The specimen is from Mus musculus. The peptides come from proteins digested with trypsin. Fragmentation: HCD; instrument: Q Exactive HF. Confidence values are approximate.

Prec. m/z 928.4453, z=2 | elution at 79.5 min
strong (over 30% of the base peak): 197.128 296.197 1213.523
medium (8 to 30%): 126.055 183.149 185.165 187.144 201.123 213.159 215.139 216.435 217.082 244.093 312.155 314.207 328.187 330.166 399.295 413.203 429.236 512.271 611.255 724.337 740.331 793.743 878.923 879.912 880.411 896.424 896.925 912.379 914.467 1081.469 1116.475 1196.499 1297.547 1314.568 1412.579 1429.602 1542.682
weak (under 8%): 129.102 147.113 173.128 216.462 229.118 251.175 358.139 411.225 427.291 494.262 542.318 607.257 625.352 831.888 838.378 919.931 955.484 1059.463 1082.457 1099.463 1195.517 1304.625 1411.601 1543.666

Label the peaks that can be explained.
  740.331 y6
  912.379 y8 +GD
  1116.475 y10 +GF
  1213.523 y11 +P
  1314.568 y12 +T
  1429.602 y13 +D
  1542.682 y14 +I
  215.139 b2 +LT
  314.207 b3 +V
  427.291 b4 +I
  542.318 b5 +D
  244.093 y2-H2O
  358.139 y3-H2O
  1195.517 y11-H2O
  1196.499 y11-NH3
  1297.547 y12-NH3
  1412.579 y13-NH3
  197.128 b2-H2O
  296.197 b3-H2O
  625.352 b6-H2O
  187.144 a2
  399.295 a4
  919.931 parent-NH3(2+)
  173.128 TV-CO internal
  185.165 VI-CO internal
  201.123 TV internal
  213.159 VI internal
  217.082 DT internal
  229.118 ID internal
  312.155 IDT-H2O internal
  328.187 VID internal
  330.166 IDT internal
  429.236 TVID internal
  611.255 PGFGDH internal

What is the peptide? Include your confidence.
LTVIDTPGFGDHINNEN (99%)

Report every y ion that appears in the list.
y6, y8, y10, y11, y12, y13 and y14.

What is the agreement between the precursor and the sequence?
Since the calculated m/z is 928.4447, the error works out to +0.7 ppm.